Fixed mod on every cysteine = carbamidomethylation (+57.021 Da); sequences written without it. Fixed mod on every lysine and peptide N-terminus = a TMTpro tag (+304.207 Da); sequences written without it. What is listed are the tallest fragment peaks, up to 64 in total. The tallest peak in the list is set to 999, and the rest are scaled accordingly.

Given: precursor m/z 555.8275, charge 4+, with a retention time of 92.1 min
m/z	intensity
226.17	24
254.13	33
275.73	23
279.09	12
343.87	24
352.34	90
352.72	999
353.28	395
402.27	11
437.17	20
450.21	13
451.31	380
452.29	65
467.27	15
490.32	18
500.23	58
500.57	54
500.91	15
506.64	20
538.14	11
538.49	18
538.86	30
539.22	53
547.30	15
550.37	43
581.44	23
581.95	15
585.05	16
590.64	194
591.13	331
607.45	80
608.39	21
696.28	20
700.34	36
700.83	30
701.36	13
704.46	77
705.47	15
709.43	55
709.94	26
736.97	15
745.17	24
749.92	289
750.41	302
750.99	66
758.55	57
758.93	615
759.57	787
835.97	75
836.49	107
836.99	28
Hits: {"IDGVLHEFTTVPGVK": "99%"}
Theoretical neutral mass: 2219.2811 Da
Precursor mass error: -0.1 ppm
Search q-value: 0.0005
Source protein: DNA-directed RNA polymerase subunit alpha (rpoA, A0A291QDG2)
Protein's organism: Streptomyces formicae
Measured neutral mass: 2219.281 Da
Stretches of unproven order: I1-T10
Labelled peaks:
226.17	24	y1²⁺
254.13	33	none
275.73	23	y2²⁺
279.09	12	none
343.87	24	none
352.34	90	none
352.72	999	y4²⁺
353.28	395	none
402.27	11	none
437.17	20	none
450.21	13	none
451.31	380	y1
452.29	65	y1 iso1
467.27	15	none
490.32	18	none
500.23	58	none
500.57	54	none
500.91	15	none
506.64	20	none
538.14	11	none
538.49	18	none
538.86	30	none
539.22	53	none
547.30	15	none
550.37	43	y2
581.44	23	none
581.95	15	none
585.05	16	none
590.64	194	none
591.13	331	none
607.45	80	y3
608.39	21	none
696.28	20	none
700.34	36	none
700.83	30	none
701.36	13	none
704.46	77	y4
705.47	15	y4 iso1
709.43	55	b10²⁺
709.94	26	none
736.97	15	none
745.17	24	none
749.92	289	b11-H2O²⁺
750.41	302	none
750.99	66	none
758.55	57	none
758.93	615	b11²⁺
759.57	787	none
835.97	75	none
836.49	107	none
836.99	28	none

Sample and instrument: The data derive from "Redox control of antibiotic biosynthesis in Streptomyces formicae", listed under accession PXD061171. The sample was prepared from Streptomyces formicae. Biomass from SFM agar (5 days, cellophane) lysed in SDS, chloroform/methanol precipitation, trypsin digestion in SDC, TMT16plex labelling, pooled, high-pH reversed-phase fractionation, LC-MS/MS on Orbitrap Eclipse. Peptides were generated by digestion with trypsin. The spectra come from Orbitrap Eclipse, and fragmentation was by CID. Expect fragment mass errors of up to 0.5 m/z.